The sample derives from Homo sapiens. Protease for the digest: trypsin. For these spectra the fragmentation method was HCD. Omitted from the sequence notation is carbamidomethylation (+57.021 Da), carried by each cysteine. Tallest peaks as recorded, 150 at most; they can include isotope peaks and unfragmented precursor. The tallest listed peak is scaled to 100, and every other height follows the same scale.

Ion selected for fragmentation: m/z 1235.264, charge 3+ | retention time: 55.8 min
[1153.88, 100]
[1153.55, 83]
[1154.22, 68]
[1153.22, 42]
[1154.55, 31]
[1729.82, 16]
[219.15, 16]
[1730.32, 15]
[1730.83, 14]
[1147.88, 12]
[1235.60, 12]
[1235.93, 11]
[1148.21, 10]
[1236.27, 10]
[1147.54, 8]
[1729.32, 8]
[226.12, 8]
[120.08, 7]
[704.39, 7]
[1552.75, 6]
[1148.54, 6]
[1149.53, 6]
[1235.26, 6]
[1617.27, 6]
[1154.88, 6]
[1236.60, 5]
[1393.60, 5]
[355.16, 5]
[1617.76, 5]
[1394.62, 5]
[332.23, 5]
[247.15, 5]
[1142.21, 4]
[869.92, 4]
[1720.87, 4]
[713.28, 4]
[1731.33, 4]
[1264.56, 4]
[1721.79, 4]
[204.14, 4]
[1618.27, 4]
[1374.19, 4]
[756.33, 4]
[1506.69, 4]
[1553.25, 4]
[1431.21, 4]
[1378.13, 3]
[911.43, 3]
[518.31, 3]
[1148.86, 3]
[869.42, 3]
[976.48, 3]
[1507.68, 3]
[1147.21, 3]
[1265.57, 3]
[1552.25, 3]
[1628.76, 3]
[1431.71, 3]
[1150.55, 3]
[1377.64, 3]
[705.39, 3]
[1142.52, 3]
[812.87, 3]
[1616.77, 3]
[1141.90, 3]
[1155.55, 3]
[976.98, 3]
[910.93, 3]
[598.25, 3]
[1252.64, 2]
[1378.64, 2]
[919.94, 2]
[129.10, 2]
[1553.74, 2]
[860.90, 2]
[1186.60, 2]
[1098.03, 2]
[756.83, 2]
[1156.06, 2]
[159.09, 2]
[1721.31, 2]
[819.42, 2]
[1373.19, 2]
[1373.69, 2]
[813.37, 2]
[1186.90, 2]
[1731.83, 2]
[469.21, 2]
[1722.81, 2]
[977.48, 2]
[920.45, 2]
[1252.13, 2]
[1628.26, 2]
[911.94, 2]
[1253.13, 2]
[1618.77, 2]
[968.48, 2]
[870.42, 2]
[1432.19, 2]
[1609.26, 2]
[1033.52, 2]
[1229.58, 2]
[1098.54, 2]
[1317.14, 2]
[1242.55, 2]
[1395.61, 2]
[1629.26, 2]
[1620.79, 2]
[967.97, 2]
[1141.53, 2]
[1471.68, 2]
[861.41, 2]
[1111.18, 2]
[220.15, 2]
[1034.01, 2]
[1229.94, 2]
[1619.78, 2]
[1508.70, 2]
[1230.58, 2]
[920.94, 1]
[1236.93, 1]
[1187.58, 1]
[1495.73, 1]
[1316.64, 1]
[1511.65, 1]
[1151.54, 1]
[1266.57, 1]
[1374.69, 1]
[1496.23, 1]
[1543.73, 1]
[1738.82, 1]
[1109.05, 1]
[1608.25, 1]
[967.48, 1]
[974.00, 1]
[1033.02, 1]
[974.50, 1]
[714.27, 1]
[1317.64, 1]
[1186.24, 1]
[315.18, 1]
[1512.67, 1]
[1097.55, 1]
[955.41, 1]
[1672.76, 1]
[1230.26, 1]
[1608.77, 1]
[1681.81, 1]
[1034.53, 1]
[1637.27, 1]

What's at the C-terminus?
K, that is, lysine.

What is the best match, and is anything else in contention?
1) FVPQENEDLEMRPGDIITLLEDSNEDWWKGK | 0.99

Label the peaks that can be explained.
204.14 = y2 +GK, 332.23 = y3 +K, 518.31 = y4 +W, 704.39 = y5 +W, 819.42 = y6 +D, 1264.56 = y10, 1393.60 = y11 +E, 1506.69 = y12 +L, 860.90 = y14²⁺ +TL, 974.00 = y16²⁺ +II, 1186.60 = y20²⁺, 1252.13 = y21²⁺ +M, 1316.64 = y22²⁺ +E, 1373.19 = y23²⁺ +L, 1552.25 = y26²⁺ +NED, 1616.77 = y27²⁺ +E, 1729.32 = y29²⁺ +PQ, 1153.22 = y29³⁺, 1186.24 = y30³⁺ +V, 247.15 = b2 +FV, 129.10 = y1-H2O, 1543.73 = y26-NH3²⁺, 1608.25 = y27-NH3²⁺, 1471.68 = b12-NH3, 812.87 = b14-H2O²⁺, 219.15 = a2, 1229.58 = parent-NH3³⁺, 1235.26 = parent³⁺, 355.16 = internal PQE, 469.21 = internal PQEN, 598.25 = internal PQENE, 713.28 = internal PQENED, 120.08 = imm F, 159.09 = imm W, 220.15 = a2 iso1, 705.39 = y5 iso1, 813.37 = b14-H2O²⁺ iso1, 974.50 = y16²⁺ iso1, 1153.55 = y29³⁺ iso1, 1153.88 = y29³⁺ iso2, 1154.22 = y29³⁺ iso3, 1235.60 = parent³⁺ iso1, 1235.93 = parent³⁺ iso2, 1236.27 = parent³⁺ iso3, 1252.64 = y21²⁺ iso1, 1253.13 = y21²⁺ iso2, 1265.57 = y10 iso1, 1266.57 = y10 iso2, 1317.14 = y22²⁺ iso1, 1317.64 = y22²⁺ iso2, 1373.69 = y23²⁺ iso1, 1374.19 = y23²⁺ iso2, 1374.69 = y23²⁺ iso3, 1552.75 = y26²⁺ iso1, 1553.25 = y26²⁺ iso2, 1553.74 = y26²⁺ iso3, 1617.27 = y27²⁺ iso1, 1617.76 = y27²⁺ iso2, 1618.27 = y27²⁺ iso3, 1729.82 = y29²⁺ iso1, 1730.32 = y29²⁺ iso2, 1730.83 = y29²⁺ iso3